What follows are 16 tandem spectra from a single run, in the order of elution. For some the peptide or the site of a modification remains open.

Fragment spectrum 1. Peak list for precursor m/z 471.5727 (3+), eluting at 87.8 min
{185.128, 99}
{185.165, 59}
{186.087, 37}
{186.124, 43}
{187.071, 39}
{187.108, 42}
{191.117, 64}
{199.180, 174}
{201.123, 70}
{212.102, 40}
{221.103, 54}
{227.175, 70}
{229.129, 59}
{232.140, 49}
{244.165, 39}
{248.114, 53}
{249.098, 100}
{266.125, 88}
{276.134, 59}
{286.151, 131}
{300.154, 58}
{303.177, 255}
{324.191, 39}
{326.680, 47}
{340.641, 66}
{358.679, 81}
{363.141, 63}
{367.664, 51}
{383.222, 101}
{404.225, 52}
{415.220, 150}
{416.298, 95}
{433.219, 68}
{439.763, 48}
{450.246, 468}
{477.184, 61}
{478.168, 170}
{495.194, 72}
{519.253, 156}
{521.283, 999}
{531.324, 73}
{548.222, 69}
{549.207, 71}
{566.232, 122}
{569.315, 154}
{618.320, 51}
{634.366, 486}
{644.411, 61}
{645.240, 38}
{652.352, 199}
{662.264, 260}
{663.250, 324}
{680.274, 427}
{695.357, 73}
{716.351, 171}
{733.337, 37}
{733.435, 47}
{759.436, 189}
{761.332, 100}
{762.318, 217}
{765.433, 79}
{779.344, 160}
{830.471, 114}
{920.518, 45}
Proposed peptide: QHNDANVLAFGAR
ID confidence: 0.99
Theoretical neutral mass: 1411.6957 Da
Precursor error: +0.4 ppm
Protein's organism: Chlorobaculum tepidum
Neutral mass: 1411.696 Da
Order taken from the database: Q1-H2, N3-D4, G11-R13
Peaks accounted for: y5 at 521.283, y6 at 634.366, y4 at 450.246, b6 at 680.274, b6-NH3 at 663.250, b6-H2O at 662.264, y3 at 303.177, b7-NH3 at 762.318, b4-NH3 at 478.168, b7 at 779.344, y3-NH3 at 286.151, b5 at 566.232, b7-H2O at 761.332, b2-NH3 at 249.098, LA internal at 185.128, b2 at 266.125, b4 at 495.194, b5-NH3 at 549.207, b5-H2O at 548.222, y4-NH3 at 433.219, b6++ at 340.641, b3-NH3 at 363.141, b4-H2O at 477.184, AFG internal at 276.134, y2-NH3 at 229.129, b2-H2O at 248.114, y7 at 733.435, DA internal at 187.071, AN internal at 186.087

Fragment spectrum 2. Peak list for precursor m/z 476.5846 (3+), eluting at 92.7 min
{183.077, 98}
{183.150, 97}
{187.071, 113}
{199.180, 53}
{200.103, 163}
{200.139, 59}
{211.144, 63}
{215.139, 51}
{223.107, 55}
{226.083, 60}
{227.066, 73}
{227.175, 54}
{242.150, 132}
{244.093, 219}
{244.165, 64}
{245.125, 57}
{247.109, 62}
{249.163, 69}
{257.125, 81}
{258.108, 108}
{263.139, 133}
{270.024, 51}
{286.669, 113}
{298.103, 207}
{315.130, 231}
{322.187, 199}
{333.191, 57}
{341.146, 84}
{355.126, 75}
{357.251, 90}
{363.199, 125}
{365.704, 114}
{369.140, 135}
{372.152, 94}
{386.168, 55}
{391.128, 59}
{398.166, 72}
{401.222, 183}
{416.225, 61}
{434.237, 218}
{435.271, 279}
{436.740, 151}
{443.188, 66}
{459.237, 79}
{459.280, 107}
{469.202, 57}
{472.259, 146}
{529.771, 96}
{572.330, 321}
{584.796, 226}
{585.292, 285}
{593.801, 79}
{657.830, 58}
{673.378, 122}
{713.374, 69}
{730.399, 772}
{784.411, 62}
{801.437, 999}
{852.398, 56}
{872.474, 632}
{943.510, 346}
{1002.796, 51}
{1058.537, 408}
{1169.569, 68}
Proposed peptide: LGAQDAAAGTHLFR
ID confidence: 0.99
Theoretical neutral mass: 1426.7317 Da
Precursor error: +0.2 ppm
Protein's organism: Chlorobaculum tepidum
Neutral mass: 1426.732 Da
Order taken from the database: G2-A3, F13-R14
Peaks accounted for: y7 at 801.437, y6 at 730.399, y8 at 872.474, y10 at 1058.537, y9 at 943.510, y4 at 572.330, y11-NH3++ at 585.292, y3 at 435.271, AQD internal at 315.130, y11-H2O++ at 584.796, QD internal at 244.093, y2 at 322.187, y7++ at 401.222, AQ internal at 200.103, y8++ at 436.740, y9++ at 472.259, b3 at 242.150, y5 at 673.378, y6++ at 365.704, DA internal at 187.071, y4++ at 286.669, DAA internal at 258.108, y10++ at 529.771, GAQD internal at 372.152, GAQ internal at 257.125, y11++ at 593.801, y6-NH3 at 713.374, y11-NH3 at 1169.569, y7-NH3 at 784.411, y13++ at 657.830, AQDA internal at 386.168

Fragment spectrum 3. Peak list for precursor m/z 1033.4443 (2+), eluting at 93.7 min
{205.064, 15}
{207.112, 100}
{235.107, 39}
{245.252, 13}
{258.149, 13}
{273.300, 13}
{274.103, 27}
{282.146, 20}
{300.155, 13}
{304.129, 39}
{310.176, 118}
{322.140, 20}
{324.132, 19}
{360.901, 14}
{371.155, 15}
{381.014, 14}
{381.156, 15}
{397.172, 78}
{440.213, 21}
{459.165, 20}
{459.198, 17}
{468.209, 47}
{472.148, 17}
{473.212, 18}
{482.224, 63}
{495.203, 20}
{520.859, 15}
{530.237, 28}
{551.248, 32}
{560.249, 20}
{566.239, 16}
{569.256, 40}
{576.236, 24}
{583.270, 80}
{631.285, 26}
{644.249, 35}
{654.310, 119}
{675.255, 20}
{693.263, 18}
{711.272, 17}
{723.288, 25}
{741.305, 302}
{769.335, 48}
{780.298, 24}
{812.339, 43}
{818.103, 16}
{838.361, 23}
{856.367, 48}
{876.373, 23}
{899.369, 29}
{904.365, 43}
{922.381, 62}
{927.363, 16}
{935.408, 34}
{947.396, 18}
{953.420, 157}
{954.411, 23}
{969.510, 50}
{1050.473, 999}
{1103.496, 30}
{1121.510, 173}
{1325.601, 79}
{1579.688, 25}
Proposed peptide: SFSTGGGM(ox)GFAPPSDATGDYK
ID confidence: 0.99
Theoretical neutral mass: 2064.8735 Da
Precursor error: +0.3 ppm
Protein's organism: Chlorobaculum tepidum
Neutral mass: 2064.874 Da
Order taken from the database: S1-F2, T4-M8, G9-F10, G18-D19, Y20-K21
Peaks accounted for: y10 at 1050.473, y11 at 1121.510, y9 at 953.420, y6 at 654.310, y2 at 310.176, a2 at 207.112, y5 at 583.270, y13 at 1325.601, PPSD internal at 397.172, y4 at 482.224, y7 at 769.335, y8 at 856.367, PPSDA internal at 468.209, PPSDAT internal at 569.256, b2 at 235.107, b3-H2O at 304.129, y9-H2O at 935.408, y11-H2O at 1103.496, SDA internal at 274.103, b7-H2O at 576.236, b9-H2O at 780.298, y8-H2O at 838.361, PPS internal at 282.146, b3 at 322.140, b10-H2O at 927.363, PSDA internal at 371.155, GM(ox) internal at 205.064

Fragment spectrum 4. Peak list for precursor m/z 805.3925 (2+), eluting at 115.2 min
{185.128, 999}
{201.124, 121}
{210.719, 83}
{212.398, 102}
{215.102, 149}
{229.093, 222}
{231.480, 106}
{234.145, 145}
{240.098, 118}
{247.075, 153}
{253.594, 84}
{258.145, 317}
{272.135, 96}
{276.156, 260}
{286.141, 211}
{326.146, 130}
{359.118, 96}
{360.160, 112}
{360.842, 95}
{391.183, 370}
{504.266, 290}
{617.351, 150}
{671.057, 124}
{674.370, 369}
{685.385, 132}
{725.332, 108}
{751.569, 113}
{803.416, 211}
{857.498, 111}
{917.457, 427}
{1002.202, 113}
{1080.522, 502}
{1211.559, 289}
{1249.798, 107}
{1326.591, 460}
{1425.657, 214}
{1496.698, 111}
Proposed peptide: IAVDMYNEGLIDEK
ID confidence: 0.99
Theoretical neutral mass: 1608.7705 Da
Precursor error: -0.0 ppm
Protein's organism: Chlorobaculum tepidum
Neutral mass: 1608.770 Da
Order taken from the database: E13-K14
Peaks accounted for: b2 at 185.128, y9 at 1080.522, y11 at 1326.591, y8 at 917.457, y3 at 391.183, y6 at 674.370, y2-H2O at 258.145, y4 at 504.266, y10 at 1211.559, y2 at 276.156, y12 at 1425.657, AVD internal at 286.141, y7 at 803.416, DM internal at 247.075, y5 at 617.351, VD internal at 215.102, y13 at 1496.698

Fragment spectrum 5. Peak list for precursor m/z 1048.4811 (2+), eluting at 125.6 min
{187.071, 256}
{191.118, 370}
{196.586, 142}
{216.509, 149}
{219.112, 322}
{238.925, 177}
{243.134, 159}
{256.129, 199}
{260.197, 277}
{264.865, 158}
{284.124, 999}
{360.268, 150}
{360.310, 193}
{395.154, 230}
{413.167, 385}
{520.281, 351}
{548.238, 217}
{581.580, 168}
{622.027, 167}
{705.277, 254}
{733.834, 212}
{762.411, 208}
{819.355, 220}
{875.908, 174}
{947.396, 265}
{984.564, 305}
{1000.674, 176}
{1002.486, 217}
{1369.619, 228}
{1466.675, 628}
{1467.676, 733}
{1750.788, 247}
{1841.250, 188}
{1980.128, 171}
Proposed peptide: FAQPGEPGEEYELEMELK
ID confidence: 0.90
Theoretical neutral mass: 2094.9456 Da
Precursor error: +1.0 ppm
Protein's organism: Chlorobaculum tepidum
Neutral mass: 2094.948 Da
Order taken from the database: F1-A2, Q3-E6, G8-E12, L13-E14, M15-E16, L17-K18
Peaks accounted for: PGE internal at 284.124, y12 isotope at 1467.676, y12 at 1466.675, EPGE internal at 413.167, a2 at 191.118, y4 at 520.281, b2 at 219.112, y2 at 260.197, PGEEYE internal at 705.277, y11 at 1369.619, y12++ at 733.834, y6 at 762.411

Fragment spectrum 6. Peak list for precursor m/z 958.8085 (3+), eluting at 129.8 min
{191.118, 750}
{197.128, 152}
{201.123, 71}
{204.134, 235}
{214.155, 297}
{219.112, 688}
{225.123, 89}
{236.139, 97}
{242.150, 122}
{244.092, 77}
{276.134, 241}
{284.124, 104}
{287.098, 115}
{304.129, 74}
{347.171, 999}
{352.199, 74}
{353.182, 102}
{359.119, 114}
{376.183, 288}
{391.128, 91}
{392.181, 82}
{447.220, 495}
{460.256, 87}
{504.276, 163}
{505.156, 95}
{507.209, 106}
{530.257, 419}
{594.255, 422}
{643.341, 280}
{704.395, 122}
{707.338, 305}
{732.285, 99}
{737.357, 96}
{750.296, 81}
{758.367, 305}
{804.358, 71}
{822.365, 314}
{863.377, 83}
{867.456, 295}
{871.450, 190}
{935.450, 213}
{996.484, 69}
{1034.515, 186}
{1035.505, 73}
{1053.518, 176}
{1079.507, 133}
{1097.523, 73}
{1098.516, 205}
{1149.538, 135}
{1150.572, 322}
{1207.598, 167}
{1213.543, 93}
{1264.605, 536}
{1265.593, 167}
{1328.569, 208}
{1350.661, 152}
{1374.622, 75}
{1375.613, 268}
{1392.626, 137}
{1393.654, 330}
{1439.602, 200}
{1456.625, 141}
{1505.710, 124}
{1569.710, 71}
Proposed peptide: DGNITVHTGTTIASIEGGPGEYTVTIDR
ID confidence: 0.90
Theoretical neutral mass: 2873.4043 Da
Precursor error: -0.2 ppm
Protein's organism: Chlorobaculum tepidum
Neutral mass: 2873.404 Da
Order taken from the database: D1-N3, I4-H7, T8-T10, I12-I15, G20-E21, T23-V24, T25-D27
Peaks accounted for: y12 at 1264.605, y13 at 1393.654, y10 at 1150.572, y7 at 867.456, y9 at 1053.518, y11 at 1207.598, y4 at 504.276, b27++ at 1350.661, b11-H2O at 1079.507, y6 at 704.395, b3 at 287.098, PGE internal at 284.124, b7 at 737.357, EGG internal at 244.092, y9-H2O at 1035.505, b11 at 1097.523, b10 at 996.484
Likely interfering peptide: AFQIQDDYLDIM(ox)AGDGK (2+, m/z 958.44): y2 at 204.134, b2 at 219.112, b3 at 347.171, y4 at 376.183, y5 at 447.220, b4 at 460.256, y6 at 594.255, y7 at 707.338, y8 at 822.365, y9 at 935.450, y10 at 1098.516, y11 at 1213.543, y12 at 1328.569, y13 at 1456.625, y14 at 1569.710

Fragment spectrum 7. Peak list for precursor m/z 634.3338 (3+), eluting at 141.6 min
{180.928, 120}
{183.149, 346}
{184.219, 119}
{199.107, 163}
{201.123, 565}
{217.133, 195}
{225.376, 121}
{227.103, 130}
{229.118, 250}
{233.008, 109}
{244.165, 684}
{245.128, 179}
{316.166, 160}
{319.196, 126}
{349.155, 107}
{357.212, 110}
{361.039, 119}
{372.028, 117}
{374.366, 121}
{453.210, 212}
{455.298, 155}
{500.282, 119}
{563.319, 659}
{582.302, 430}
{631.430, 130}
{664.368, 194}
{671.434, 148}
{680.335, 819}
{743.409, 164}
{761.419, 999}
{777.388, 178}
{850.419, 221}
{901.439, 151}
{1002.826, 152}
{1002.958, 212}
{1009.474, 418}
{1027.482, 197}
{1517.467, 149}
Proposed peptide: NIHSLDPYSIPTPFATK
ID confidence: 0.90
Theoretical neutral mass: 1899.9731 Da
Precursor error: +3.4 ppm
Protein's organism: Chlorobaculum tepidum
Neutral mass: 1899.980 Da
Order taken from the database: N1-D6, Y8-S9, P13-F14, A15-K17
Peaks accounted for: y7 at 761.419, b6 at 680.335, y5 at 563.319, b9-H2O at 1009.474, HSLD internal at 453.210, b9 at 1027.482, y6 at 664.368, b7 at 777.388, y7-H2O at 743.409, PFA internal at 316.166, y3 at 319.196

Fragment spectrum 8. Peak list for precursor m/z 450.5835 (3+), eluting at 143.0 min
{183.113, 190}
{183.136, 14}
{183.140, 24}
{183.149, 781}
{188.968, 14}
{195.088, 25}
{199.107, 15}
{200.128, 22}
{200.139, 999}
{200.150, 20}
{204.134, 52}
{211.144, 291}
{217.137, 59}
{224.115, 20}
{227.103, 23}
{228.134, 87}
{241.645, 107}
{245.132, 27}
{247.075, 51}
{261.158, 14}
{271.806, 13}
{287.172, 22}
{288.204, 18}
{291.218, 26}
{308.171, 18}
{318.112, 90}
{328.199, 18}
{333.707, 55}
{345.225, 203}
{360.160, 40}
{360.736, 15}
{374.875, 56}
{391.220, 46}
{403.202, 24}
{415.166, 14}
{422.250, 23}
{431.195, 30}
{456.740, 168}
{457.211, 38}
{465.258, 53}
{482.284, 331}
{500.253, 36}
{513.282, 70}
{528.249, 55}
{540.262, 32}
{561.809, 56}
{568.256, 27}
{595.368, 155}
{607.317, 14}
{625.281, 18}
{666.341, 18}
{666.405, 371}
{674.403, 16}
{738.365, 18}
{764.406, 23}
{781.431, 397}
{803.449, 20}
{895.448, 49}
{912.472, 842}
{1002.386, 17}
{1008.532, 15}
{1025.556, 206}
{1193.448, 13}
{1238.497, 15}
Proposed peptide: NIPIMDAIHGLR
ID confidence: 0.99
Theoretical neutral mass: 1348.7285 Da
Precursor error: +0.1 ppm
Protein's organism: Chlorobaculum tepidum
Neutral mass: 1348.729 Da
Order taken from the database: N1-I2, L11-R12
Peaks accounted for: a2 at 200.139, y8 at 912.472, IP-CO internal at 183.149, y7 at 781.431, y6 at 666.405, y4 at 482.284, IP internal at 211.144, y9 at 1025.556, y3 at 345.225, y8++ at 456.740, y5 at 595.368, y4++ at 241.645, MDA internal at 318.112, b2 at 228.134, y9++ at 513.282, IM-CO internal at 217.137, y10+++ at 374.875, y10++ at 561.809, y6++ at 333.707, PIMDA internal at 528.249, y4-NH3 at 465.258, MD internal at 247.075, y8-NH3 at 895.448, y7++ at 391.220, IMD internal at 360.160, PIMD internal at 457.211, IMDA internal at 431.195, IM internal at 245.132, HG internal at 195.088, y7-NH3 at 764.406, y3-NH3 at 328.199, y2 at 288.204, IHG internal at 308.171, y9-NH3 at 1008.532

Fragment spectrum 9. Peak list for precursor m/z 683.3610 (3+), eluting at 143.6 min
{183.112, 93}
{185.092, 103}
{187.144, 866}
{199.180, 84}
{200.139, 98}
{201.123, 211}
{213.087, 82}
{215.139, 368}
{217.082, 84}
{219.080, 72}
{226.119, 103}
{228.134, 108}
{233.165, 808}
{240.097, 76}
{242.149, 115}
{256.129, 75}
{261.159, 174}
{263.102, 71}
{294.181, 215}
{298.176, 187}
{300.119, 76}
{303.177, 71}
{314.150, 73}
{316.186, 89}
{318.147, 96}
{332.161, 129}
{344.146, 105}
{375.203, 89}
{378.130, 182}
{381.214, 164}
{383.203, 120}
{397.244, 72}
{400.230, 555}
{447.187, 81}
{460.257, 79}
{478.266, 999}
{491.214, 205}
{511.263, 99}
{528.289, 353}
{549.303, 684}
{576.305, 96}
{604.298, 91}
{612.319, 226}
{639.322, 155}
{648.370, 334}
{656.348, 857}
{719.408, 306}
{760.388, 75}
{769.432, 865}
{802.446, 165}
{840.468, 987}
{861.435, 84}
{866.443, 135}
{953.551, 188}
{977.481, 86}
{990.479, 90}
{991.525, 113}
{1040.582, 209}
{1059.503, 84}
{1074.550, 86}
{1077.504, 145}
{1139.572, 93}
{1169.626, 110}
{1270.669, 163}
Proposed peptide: TLTVSEFTESLAIQQPQR
ID confidence: 0.99
Theoretical neutral mass: 2047.0586 Da
Precursor error: +1.3 ppm
Protein's organism: Chlorobaculum tepidum
Neutral mass: 2047.061 Da
Order taken from the database: T1-L2, V4-F7, Q17-R18
Peaks accounted for: y7 at 840.468, a2 at 187.144, y6 at 769.432, y5 at 656.348, y3 at 400.230, b2 at 215.139, y4 at 528.289, TV internal at 201.123, y9 at 1040.582, y8 at 953.551, b3-H2O at 298.176, y11 at 1270.669, y5-NH3 at 639.322, b10-H2O at 1077.504, y3-NH3 at 383.203, IQ internal at 242.149, y10 at 1169.626, QP internal at 226.119, y4-NH3 at 511.263, TV-H2O internal at 183.112, b9-H2O at 990.479, b3 at 316.186, SE internal at 217.082, b8-H2O at 861.435, b7-H2O at 760.388, b4-H2O at 397.244, y2 at 303.177

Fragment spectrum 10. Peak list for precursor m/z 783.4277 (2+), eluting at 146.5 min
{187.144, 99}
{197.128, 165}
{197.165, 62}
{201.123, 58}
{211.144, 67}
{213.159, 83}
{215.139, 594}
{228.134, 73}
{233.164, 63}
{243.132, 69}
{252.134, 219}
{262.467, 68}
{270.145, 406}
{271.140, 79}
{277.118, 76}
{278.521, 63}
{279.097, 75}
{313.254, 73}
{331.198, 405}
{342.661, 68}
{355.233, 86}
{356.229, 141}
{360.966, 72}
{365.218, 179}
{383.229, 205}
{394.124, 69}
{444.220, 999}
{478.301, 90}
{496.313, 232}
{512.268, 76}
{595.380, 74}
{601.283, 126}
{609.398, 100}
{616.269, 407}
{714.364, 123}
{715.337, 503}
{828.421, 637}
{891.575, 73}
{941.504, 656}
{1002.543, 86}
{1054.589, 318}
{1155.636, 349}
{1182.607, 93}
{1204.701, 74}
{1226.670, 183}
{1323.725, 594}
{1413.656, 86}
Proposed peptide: EIPATLLLVGDGPDR
ID confidence: 0.99
Theoretical neutral mass: 1564.8461 Da
Precursor error: -3.3 ppm
Protein's organism: Chlorobaculum tepidum
Neutral mass: 1564.841 Da
Order taken from the database: E1-I2, G10-D11, G12-R15
Peaks accounted for: y4 at 444.220, y9 at 941.504, y8 at 828.421, y13 at 1323.725, a2 at 215.139, y7 at 715.337, y6 at 616.269, PAT internal at 270.145, y11 at 1155.636, y10 at 1054.589, PATLL internal at 496.313, PAT-H2O internal at 252.134, IPAT internal at 383.229, y12 at 1226.670, PATLLL internal at 609.398, LV internal at 213.159, b5 at 512.268, b2 at 243.132, IP internal at 211.144

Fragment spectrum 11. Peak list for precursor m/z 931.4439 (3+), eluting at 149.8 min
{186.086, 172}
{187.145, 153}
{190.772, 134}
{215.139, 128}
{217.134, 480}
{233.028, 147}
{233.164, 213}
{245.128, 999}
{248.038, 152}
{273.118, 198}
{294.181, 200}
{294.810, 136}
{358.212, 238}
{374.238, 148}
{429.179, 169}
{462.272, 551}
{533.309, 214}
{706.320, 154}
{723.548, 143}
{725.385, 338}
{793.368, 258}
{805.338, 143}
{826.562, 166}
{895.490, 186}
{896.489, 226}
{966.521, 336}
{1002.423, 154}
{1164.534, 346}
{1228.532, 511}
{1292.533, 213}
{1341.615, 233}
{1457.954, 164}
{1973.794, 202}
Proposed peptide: ANSMLSFEENGFINGGSAAGIYSTGVAK
ID confidence: 0.60
Could also be: anything else (0.40)
Neutral mass: 2791.310 Da
Peaks accounted for: y7 at 725.385, y10 at 966.521, b3 at 273.118, y9 at 895.490, b2 at 186.086, y4 at 374.238

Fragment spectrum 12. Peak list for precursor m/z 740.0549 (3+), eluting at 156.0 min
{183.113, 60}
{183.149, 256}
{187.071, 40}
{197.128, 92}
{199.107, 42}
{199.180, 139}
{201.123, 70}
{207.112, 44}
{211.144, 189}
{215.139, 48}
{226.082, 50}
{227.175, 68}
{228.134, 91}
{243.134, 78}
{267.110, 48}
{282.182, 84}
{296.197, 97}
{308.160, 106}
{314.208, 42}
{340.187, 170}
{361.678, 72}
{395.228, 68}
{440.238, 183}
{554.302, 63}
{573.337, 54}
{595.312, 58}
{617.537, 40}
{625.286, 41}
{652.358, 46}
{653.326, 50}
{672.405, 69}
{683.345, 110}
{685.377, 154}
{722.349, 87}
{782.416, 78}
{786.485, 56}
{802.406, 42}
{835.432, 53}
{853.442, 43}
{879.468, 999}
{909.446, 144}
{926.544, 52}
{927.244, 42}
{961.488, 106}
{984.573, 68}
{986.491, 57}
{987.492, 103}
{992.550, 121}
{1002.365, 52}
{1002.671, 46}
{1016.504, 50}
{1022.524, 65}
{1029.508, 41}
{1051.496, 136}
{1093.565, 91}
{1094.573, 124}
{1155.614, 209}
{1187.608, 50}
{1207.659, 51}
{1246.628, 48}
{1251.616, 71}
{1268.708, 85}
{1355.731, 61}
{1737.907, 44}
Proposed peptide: (pyro)-QVPLEANQSIYIPVEELHR
ID confidence: 0.99
Theoretical neutral mass: 2217.1430 Da
Precursor error: -0.1 ppm
Protein's organism: Chlorobaculum tepidum
Neutral mass: 2217.143 Da
Order taken from the database: Q1-P3, L4-Q8, E16-H18
Peaks accounted for: y7 at 879.468, y9 at 1155.614, y7++ at 440.238, PLE internal at 340.187, y8 at 992.550, y5 at 683.345, b3 at 308.160, y10 at 1268.708, y6 at 782.416, b18++ at 1022.524, y4 at 554.302, y11 at 1355.731, a2 at 183.113, PLEANQ internal at 653.326
Likely interfering peptide: SSPLALWQAEFTK (2+, m/z 739.39): y3 at 395.228, y5 at 595.312, y7 at 909.446, y9 at 1093.565

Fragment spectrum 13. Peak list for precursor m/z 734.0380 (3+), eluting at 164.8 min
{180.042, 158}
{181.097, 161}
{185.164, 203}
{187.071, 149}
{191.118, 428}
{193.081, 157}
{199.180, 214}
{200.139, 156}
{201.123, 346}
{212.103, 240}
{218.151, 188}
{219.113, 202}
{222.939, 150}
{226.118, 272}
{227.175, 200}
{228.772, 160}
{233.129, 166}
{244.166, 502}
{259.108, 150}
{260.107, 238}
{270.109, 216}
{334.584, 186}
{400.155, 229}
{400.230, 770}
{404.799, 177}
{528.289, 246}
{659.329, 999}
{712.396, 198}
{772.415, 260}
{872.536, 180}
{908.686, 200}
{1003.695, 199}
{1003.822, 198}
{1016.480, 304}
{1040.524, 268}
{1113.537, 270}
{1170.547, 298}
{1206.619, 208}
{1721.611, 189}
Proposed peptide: LLEDGLIEFGPDEIMQPQR
ID confidence: 0.90
Theoretical neutral mass: 2199.0882 Da
Precursor error: +1.8 ppm
Protein's organism: Chlorobaculum tepidum
Neutral mass: 2199.092 Da
Order taken from the database: E3-F9, D12-E13, P17-R19
Peaks accounted for: y5 at 659.329, y3 at 400.230, y8 at 1016.480, y10 at 1170.547, y9 at 1113.537, y6 at 772.415, y4 at 528.289, GPD internal at 270.109, a2 at 199.180, b2 at 227.175

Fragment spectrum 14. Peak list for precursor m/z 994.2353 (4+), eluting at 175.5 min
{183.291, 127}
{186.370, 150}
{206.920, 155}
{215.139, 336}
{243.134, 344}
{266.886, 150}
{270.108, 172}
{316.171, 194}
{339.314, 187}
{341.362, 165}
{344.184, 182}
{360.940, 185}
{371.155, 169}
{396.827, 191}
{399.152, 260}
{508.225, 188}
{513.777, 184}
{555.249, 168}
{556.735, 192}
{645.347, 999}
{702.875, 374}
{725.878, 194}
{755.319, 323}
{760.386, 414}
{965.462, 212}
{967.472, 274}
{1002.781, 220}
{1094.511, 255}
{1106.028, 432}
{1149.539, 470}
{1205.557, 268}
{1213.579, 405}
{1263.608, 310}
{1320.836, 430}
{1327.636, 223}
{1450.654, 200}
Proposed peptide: LENPGDEPLELIEVQSGGYLGEDDIVRFEDHYGRL
ID confidence: 0.90
Theoretical neutral mass: 3972.9018 Da
Precursor error: +2.6 ppm
Protein's organism: Chlorobaculum tepidum
Neutral mass: 3972.912 Da
Order taken from the database: L1-E2, N3-E7, P8-L9, E13-V14, G17-Y19, L20-D24, I25-E29, H31-L35
Peaks accounted for: y5 at 645.347, y20++ at 1149.539, y19++ at 1106.028, y6 at 760.386, y21++ at 1213.579, y11++ at 702.875, b2 at 243.134, a2 at 215.139, b7 at 755.319, y16++ at 967.472, PGDE internal at 399.152, b10 at 1094.511, y23++ at 1327.636, b9 at 965.462, PGD internal at 270.108

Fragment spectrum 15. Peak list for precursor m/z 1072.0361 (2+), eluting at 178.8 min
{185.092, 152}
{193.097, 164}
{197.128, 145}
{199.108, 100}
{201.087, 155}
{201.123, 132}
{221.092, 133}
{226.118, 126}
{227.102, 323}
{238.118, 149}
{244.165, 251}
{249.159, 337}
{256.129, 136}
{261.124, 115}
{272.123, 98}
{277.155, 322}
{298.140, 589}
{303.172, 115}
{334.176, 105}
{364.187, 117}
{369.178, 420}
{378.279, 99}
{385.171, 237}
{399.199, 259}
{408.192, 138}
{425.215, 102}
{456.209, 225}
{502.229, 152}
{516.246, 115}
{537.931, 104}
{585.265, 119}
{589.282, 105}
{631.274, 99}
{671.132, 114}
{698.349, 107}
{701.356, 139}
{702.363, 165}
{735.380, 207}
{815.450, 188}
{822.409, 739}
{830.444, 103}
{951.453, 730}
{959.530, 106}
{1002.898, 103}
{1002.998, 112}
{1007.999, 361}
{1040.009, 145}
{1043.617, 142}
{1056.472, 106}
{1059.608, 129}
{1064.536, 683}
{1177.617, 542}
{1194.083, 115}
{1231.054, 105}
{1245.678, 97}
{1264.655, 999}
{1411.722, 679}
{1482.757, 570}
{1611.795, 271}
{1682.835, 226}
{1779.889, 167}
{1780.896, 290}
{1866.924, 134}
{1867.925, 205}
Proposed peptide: IYSPAEAFSLLESGGFAVER
ID confidence: 0.99
Theoretical neutral mass: 2142.0633 Da
Precursor error: -2.7 ppm
Protein's organism: Chlorobaculum tepidum
Neutral mass: 2142.058 Da
Order taken from the database: I1-Y2, G14-R20
Peaks accounted for: y12 at 1264.655, y8 at 822.409, y9 at 951.453, y10 at 1064.536, y13 at 1411.722, PAE internal at 298.140, y14 at 1482.757, y11 at 1177.617, PAEA internal at 369.178, a2 at 249.159, b2 at 277.155, y17 isotope at 1780.896, y15 at 1611.795, SPAE internal at 385.171, y16 at 1682.835, y7 at 735.380, y18 isotope at 1867.925, y17 at 1779.889, AE internal at 201.087, SP internal at 185.092, SPA-H2O internal at 238.118, SPA internal at 256.129, y18 at 1866.924, SL internal at 201.123, b3 at 364.187, PAEAF internal at 516.246, AEA internal at 272.123

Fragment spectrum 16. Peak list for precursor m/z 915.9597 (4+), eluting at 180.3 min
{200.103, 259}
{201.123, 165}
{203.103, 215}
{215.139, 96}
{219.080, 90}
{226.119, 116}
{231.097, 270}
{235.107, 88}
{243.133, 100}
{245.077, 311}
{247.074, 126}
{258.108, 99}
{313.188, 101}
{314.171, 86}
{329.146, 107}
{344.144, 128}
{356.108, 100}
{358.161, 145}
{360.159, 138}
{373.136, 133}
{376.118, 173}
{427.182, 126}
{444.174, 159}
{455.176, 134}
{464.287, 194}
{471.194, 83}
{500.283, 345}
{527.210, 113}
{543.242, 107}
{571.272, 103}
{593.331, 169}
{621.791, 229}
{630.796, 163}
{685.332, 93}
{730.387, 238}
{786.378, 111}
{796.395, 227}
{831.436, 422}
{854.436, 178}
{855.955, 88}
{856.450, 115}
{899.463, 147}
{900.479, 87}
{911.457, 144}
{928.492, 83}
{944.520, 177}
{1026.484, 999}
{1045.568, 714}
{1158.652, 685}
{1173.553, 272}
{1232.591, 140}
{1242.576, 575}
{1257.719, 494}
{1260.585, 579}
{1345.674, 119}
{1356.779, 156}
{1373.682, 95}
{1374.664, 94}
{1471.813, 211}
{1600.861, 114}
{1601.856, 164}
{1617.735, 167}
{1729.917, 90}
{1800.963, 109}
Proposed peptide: TELRPQEGDFSIEDMIAQEDVVITITHEGFIK
ID confidence: 0.99
Theoretical neutral mass: 3659.8029 Da
Precursor error: +1.9 ppm
Protein's organism: Chlorobaculum tepidum
Neutral mass: 3659.810 Da
Order taken from the database: T1-E2, L3-R4, P5-E7, I12-D14, M15-I16, A17-Q18, G29-K32
Peaks accounted for: b9 at 1026.484, y9 at 1045.568, y10 at 1158.652, b11 at 1260.585, b11-H2O at 1242.576, y11 at 1257.719, y7 at 831.436, b4 at 500.283, ED internal at 245.077, b10 at 1173.553, b2 at 231.097, AQ internal at 200.103, y6 at 730.387, b11-H2O++ at 621.791, a2 at 203.103, y13 at 1471.813, y4 at 464.287, b7 at 854.436, y8 at 944.520, EDM internal at 376.118, y5 at 593.331, b14 at 1617.735, SI internal at 201.123, y14 isotope at 1601.856, b11++ at 630.796, AQED internal at 444.174, y12 at 1356.779, IED internal at 358.161, b8 at 911.457, a11 at 1232.591, DMI internal at 360.159, QED internal at 373.136, EDV internal at 344.144, DM internal at 247.074, PQ internal at 226.119, y15-NH3++ at 856.450, y14 at 1600.861, PQEGD internal at 527.210, AQE internal at 329.146, IAQ internal at 313.188, EL internal at 243.133, QE internal at 258.108, IT internal at 215.139, DM-CO internal at 219.080, FS internal at 235.107, y15-H2O++ at 855.955, y16++ at 900.479, DVV internal at 314.171

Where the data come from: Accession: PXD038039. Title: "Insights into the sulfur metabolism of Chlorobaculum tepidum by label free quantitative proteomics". Taxonomy: Chlorobaculum tepidum TLS. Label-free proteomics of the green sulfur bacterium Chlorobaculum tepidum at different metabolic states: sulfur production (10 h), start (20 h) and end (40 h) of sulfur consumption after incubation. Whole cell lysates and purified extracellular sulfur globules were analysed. Sample details: material: whole cell lysate; time: 40 hours post incubation. The proteins were cleaved with trypsin. The method of fragmentation was HCD.